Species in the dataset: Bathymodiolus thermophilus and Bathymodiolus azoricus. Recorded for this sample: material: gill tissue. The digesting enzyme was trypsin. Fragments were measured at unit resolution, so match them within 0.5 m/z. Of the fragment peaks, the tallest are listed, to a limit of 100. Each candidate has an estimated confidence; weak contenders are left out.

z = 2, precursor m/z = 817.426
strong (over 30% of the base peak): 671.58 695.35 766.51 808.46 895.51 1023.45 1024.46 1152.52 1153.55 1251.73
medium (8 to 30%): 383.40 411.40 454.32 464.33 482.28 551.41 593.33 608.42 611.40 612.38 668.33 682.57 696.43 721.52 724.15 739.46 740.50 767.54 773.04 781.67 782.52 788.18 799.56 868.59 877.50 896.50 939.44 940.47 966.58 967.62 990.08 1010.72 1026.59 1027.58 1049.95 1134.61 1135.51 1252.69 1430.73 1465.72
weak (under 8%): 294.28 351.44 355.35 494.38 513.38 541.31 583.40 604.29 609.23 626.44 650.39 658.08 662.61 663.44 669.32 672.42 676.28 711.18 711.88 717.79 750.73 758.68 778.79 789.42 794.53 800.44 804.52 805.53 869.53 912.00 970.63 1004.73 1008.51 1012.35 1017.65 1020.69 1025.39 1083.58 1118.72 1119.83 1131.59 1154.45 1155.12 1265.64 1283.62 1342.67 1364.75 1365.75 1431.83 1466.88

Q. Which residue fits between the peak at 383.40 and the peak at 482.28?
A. With a residue mass of 99.07, valine (V) matches the gap of 98.88.

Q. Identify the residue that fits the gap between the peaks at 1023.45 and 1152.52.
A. They sit 129.07 apart, and that matches glutamate (E) (residue mass 129.04).

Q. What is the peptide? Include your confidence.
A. APTLVEGAEASGSLFGK
Reliability: 0.99

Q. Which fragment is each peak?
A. y3 = 351.44; y5 = 551.41; y6 = 608.42; y7 = 695.35; y8 = 766.51; y9 = 895.51; y10 = 966.58; y11 = 1023.45; y12 = 1152.52; y13 = 1251.73; y13(2+) = 626.44; y14 = 1364.75; y15 = 1465.72; b4 = 383.40; b5 = 482.28; b6 = 611.40; b7 = 668.33; b8 = 739.46; b9 = 868.59; b10 = 939.44; b11 = 1026.59; b12 = 1083.58; b14 = 1283.62; b15 = 1430.73; y9-H2O = 877.50; y12-H2O = 1134.61; b6-H2O = 593.33; b7-H2O = 650.39; b8-H2O = 721.52; b11-H2O = 1008.51; b14-H2O = 1265.64; a4 = 355.35; a5 = 454.32; a6 = 583.40; y4 or b5-H2O = 464.33; precursor-H2O(2+) = 808.46; y6+i = 609.23; b6+i = 612.38; b7+i = 669.32; y7+i = 696.43; b8+i = 740.50; y8+i = 767.54; b9+i = 869.53; y9+i = 896.50; b10+i = 940.47; y10+i = 967.62; y11+i = 1024.46; y12-H2O+i = 1135.51; y12+i = 1153.55; y13+i = 1252.69; y14+i = 1365.75; b15+i = 1431.83; y15+i = 1466.88

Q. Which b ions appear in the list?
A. b4, b5, b6, b7, b8, b9, b10, b11, b12, b14 and b15.